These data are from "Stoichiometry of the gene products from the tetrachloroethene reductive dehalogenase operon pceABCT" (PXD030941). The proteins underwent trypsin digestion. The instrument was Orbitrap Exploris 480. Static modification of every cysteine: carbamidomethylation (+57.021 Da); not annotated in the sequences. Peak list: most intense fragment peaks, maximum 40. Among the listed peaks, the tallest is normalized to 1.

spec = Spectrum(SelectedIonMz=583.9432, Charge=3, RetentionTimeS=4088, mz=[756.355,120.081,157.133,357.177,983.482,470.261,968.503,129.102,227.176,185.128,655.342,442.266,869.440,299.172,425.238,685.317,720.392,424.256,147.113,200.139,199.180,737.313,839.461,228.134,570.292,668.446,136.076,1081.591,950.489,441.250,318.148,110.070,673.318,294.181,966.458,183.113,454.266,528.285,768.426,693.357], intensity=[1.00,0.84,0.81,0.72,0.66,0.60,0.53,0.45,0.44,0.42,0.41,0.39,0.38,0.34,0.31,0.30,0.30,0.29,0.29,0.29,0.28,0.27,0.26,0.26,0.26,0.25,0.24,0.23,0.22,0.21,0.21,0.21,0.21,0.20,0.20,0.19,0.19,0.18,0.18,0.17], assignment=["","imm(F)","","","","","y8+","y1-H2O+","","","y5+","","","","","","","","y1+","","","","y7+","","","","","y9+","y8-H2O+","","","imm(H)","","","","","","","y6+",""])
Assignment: MNM[Oxidation]EFIEALHELEK
Estimated probability: 75%
Competing matches: M[Oxidation]NMEFIEALHELEK 15%
Precursor neutral mass: 1748.808 Da